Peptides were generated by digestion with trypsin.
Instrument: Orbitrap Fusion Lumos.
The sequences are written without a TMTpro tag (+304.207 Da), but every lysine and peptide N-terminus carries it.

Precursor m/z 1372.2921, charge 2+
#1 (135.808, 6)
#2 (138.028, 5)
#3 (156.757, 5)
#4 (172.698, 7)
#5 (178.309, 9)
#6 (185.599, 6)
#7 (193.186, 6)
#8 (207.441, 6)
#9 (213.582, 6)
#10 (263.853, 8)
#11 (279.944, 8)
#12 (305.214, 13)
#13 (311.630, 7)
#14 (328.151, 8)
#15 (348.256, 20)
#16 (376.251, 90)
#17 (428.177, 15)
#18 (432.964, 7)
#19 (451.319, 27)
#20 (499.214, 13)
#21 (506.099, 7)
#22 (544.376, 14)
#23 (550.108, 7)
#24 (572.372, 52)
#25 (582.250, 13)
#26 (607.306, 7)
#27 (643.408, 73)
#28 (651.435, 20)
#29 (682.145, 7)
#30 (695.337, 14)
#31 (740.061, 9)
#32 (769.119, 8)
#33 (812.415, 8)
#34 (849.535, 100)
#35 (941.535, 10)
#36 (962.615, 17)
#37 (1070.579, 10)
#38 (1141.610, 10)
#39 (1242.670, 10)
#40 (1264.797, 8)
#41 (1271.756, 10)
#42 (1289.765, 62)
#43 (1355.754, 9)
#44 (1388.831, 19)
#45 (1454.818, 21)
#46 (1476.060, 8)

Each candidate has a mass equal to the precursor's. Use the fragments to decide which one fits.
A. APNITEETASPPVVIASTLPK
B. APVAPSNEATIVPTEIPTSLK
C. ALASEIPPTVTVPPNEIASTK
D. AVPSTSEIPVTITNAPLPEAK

Answer: B
Matched b and y ions stand at 3 for A, 15 for B, 2 for C and 3 for D.

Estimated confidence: near certain, 99%
Assigned peaks: 305.214 intact tag, 328.151 PTE internal, 348.256 a(1), 376.251 b(1), 428.177 PSNE internal, 451.319 y(1), 499.214 PSNEA internal, 544.376 a(3), 572.372 b(3), 643.408 b(4), 651.435 y(3), 849.535 y(5), 941.535 b(7), 962.615 y(6), 1070.579 b(8), 1141.610 b(9), 1242.670 b(10), 1271.756 y(9)-H2O, 1289.765 y(9), 1355.754 b(11), 1388.831 y(10), 1454.818 b(12)